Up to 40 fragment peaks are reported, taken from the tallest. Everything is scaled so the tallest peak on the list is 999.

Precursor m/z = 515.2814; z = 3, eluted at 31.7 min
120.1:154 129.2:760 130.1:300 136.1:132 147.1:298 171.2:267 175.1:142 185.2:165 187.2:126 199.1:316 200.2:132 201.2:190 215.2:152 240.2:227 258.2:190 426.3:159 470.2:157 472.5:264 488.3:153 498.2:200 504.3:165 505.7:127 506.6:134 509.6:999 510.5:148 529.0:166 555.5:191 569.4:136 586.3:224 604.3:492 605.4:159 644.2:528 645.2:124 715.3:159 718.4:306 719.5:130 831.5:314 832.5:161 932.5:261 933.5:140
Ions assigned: 147.1 = y1 +K, 488.3 = y4 +VIE, 586.3 = y10^2, 644.2 = y11^2 +D, 258.2 = b2 +EK, 187.2 = b3^2 +D, 129.2 = y1-H2O, 240.2 = b2-H2O, 569.4 = b10-H2O^2, 470.2 = b4-H2O or y4-H2O, 529.0 = y9^2 or b9^2, 509.6 = prec-H2O^3
ID: EKDDLADRLVIEK, probability 95%
PTMs: none | Theoretical neutral mass: 1542.8253 Da | Error: -1.9 ppm | Explained intensity: 41% | Backbone bonds with an ion: 4 of 12 | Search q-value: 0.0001 | Species: Exaiptasia diaphana | Neutral mass: 1542.822 Da

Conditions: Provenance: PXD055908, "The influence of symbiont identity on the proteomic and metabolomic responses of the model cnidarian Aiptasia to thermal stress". The origin of the sample is Exaiptasia diaphana. Conditions of this sample: material: host tissue fraction (symbionts removed). Proteolysis was carried out with trypsin. MS2 spectra: HCD, acquired on Orbitrap Fusion Lumos. Expect fragment mass errors of up to 0.5 m/z.